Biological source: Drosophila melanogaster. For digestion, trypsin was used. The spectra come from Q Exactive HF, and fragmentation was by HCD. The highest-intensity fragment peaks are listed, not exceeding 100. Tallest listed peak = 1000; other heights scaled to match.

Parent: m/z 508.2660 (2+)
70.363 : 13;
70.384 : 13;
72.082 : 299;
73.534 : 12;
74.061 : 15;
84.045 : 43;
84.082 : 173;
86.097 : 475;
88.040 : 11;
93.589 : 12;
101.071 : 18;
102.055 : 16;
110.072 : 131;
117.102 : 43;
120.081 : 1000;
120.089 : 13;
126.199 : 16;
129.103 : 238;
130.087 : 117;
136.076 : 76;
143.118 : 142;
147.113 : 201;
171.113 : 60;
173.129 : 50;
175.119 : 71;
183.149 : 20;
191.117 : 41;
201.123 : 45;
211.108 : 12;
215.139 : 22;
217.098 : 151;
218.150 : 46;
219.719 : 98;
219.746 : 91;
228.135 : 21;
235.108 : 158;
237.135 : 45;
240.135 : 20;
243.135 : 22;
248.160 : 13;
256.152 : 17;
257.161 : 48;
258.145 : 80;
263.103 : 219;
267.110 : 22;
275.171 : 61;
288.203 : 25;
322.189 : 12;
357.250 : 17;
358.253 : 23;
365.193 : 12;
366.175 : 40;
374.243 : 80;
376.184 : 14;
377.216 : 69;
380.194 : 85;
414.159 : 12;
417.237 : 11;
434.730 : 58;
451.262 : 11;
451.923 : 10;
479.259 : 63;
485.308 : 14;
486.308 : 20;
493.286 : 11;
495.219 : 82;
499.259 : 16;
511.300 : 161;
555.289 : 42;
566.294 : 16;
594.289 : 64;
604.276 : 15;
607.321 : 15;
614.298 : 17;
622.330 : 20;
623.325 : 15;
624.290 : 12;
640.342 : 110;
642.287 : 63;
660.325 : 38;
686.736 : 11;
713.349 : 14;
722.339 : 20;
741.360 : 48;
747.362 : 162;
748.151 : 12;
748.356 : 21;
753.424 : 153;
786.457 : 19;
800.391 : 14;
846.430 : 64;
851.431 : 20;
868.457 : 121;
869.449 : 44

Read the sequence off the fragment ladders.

The precursor ion (m/z 508.2660, charge 2+) has a neutral mass of 1014.517 Da.

For the y series, read from the C-terminus and start from water plus a proton (19.018):
y1 147.113: +128.095 = K
y2 275.171: +128.058 = Q
y3 374.243: +99.072 = V
y4 511.300: +137.057 = H
y5 640.342: +129.042 = E
y6 753.424: +113.082 = L/I
y7 868.457: +115.033 = D
Final y -> MH+: 147.07 = F

b series, reading in from the N-terminus, initial value a proton (1.007):
b2 263.103: +262.096 = a gap consistent with D + F, or M + M
b3 376.184: +113.081 = L/I
b5 642.287: +266.103 = a gap consistent with E + H
b6 741.360: +99.073 = V
Gap from the last b ion to MH+ - H2O: 256.15 = a gap consistent with K + Q

Matched to FDLEHVQK, 1014.513 Da calc. Telling L from I takes more than these masses.

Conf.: firm, 99%
Interpreted peaks: 147.113 = y1, 275.171 = y2, 374.243 = y3, 511.300 = y4, 256.152 = y4^2, 640.342 = y5, 753.424 = y6, 377.216 = y6^2, 868.457 = y7, 434.730 = y7^2, 263.103 = b2, 376.184 = b3, 642.287 = b5, 741.360 = b6, 129.103 = y1-H2O, 130.087 = y1-NH3, 257.161 = y2-H2O, 258.145 = y2-NH3, 493.286 = y4-H2O, 622.330 = y5-H2O, 851.431 = y7-NH3, 235.108 = a2, 614.298 = a5, 499.259 = prec-H2O^2, 215.139 = internal LE-CO, 228.135 = internal VQ, 237.135 = internal HV, 243.135 = internal LE, 267.110 = internal EH, 365.193 = internal HVQ, 366.175 = internal EHV, 380.194 = internal LEH, 479.259 = internal LEHV, 495.219 = internal DLEH, 72.082 = imm. V, 84.045 = imm. E-H2O, 84.082 = imm. K-NH3, 86.097 = imm. L/I, 88.040 = imm. D, 101.071 = imm. Q, 102.055 = imm. E, 110.072 = imm. H, 120.081 = imm. F